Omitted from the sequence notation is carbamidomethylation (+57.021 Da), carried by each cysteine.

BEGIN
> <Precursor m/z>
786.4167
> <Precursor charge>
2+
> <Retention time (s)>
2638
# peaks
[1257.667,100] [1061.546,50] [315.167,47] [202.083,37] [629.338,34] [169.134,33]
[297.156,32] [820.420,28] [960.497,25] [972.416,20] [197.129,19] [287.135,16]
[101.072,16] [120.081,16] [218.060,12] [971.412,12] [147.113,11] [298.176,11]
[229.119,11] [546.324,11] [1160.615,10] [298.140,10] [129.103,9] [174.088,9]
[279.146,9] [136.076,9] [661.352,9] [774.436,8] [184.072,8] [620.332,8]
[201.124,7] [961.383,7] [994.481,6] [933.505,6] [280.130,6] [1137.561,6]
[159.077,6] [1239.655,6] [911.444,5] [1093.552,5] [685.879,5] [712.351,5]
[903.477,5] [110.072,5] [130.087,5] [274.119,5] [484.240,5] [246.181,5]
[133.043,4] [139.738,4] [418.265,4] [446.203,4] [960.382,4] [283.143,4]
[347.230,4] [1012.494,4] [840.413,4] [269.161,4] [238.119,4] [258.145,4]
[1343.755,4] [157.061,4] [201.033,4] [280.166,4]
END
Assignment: NSLPVTGELDQATVK (99%)
Error: -0.9 ppm; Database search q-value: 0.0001; Specificity: one end was not made by the enzyme; Residues the ladder does not order: N1-S2
Marked peaks: [(101.072, "Q immonium"), (129.103, "y1-H2O"), (130.087, "y1-NH3"), (147.113, "y1"), (159.077, "internal-TG"), (169.134, "internal-PV-CO"), (174.088, "a2"), (184.072, "b2-H2O"), (197.129, "internal-PV"), (201.124, "internal-SL"), (202.083, "b2"), (229.119, "internal-LD"), (246.181, "y2"), (258.145, "internal-VTG"), (280.166, "internal-SLP-H2O"), (297.156, "b3-H2O"), (298.140, "b3-NH3"), (298.176, "internal-SLP"), (315.167, "b3"), (347.230, "y3"), (418.265, "y4"), (484.240, "internal-PVTGE"), (546.324, "y5"), (620.332, "y12-H2O(2+)"), (629.338, "y12(2+)"), (661.352, "y6"), (685.879, "y13(2+)"), (774.436, "y7"), (903.477, "y8"), (960.497, "y9"), (1061.546, "y10"), (1160.615, "y11"), (1239.655, "y12-H2O"), (1257.667, "y12")]

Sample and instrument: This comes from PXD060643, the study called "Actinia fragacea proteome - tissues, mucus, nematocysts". Sampled organism(s): Actinia fragacea. The proteins were cleaved with trypsin. Which instrument and fragmentation? Q Exactive HF and HCD.